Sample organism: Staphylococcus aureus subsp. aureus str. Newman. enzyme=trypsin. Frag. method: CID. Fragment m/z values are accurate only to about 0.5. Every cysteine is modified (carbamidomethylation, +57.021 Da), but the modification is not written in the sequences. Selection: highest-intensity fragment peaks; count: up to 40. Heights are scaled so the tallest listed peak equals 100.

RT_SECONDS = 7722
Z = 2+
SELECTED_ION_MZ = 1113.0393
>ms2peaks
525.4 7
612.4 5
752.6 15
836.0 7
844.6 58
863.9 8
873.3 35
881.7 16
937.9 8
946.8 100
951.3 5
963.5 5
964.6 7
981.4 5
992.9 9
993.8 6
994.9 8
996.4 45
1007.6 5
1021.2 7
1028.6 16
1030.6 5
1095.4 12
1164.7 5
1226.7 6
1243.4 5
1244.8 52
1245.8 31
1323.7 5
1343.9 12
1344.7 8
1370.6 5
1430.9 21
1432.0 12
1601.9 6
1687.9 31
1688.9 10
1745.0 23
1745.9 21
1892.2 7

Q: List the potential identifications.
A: SFVFGPCSVESFEQVEAVAK[Label:13C(6)15N(2)]
Confidence in the match: 0.99

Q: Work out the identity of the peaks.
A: 946.8 [y17(2+)], 844.6 [y15(2+)], 1244.8 [y11], 996.4 [y18(2+)], 873.3 [y16(2+)], 1245.8 [y11 iso1], 1687.9 [y15], 1745.0 [y16], 1745.9 [y16 iso1], 1430.9 [y13], 1028.6 [y9], 881.7 [y8], 752.6 [y7], 1432.0 [y13 iso1], 1343.9 [y12], 1688.9 [y15 iso1], 1344.7 [b12], 525.4 [y5], 964.6 [b9-17], 1892.2 [y17], 1601.9 [b14], 1226.7 [y11-18], 963.5 [b9-18], 981.4 [b9]

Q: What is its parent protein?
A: DAHP synthetase-chorismate mutase (NWMN_1630, A0A0H3K927), residues 120 to 139.

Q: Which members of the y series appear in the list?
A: y5, y7, y8, y9, y11, y12, y13, y15, y16, y17 and y18.